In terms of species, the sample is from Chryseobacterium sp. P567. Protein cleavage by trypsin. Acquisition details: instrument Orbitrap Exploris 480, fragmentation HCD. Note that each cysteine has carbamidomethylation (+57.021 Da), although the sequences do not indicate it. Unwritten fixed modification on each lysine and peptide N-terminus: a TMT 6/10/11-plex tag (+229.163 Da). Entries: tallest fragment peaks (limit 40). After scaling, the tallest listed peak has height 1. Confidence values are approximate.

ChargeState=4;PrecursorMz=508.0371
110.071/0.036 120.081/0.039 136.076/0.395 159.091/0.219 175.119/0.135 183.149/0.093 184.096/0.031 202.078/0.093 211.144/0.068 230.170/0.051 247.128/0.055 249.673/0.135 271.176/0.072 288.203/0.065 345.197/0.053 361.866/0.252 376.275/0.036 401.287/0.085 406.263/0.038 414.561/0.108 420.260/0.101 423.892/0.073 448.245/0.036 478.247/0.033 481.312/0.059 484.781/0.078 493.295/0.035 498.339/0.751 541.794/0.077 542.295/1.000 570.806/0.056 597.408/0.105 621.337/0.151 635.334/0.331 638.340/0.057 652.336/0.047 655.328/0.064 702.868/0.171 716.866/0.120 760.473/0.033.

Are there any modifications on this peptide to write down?
No modifications to list.

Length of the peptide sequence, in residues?
12 residues long.

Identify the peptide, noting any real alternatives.
  DKHEDWYVPILR - 0.99

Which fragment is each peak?
175.119 = y1+; 288.203 = y2+; 401.287 = y3+; 498.339 = y4+; 249.673 = y4++; 597.408 = y5+; 760.473 = y6+; 345.197 = b1+; 420.260 = b3++; 484.781 = b4++; 542.295 = b5++; 361.866 = b5+++; 635.334 = b6++; 423.892 = b6+++; 716.866 = b7++; 478.247 = b7+++; 271.176 = y2-NH3+; 481.312 = y4-NH3+; 183.149 = int PI-CO; 211.144 = int PI; 110.071 = immonium H; 136.076 = immonium Y; 159.091 = immonium W; 230.170 = whole tag

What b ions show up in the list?
b1, b3, b4, b5, b6 and b7.

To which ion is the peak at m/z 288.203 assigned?
What appears at m/z 288.203 is y2+, namely the last 2 residues (LR), charge 1+.

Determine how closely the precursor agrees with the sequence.
Compared with the calculated m/z (508.0372), the error amounts to -0.3 ppm.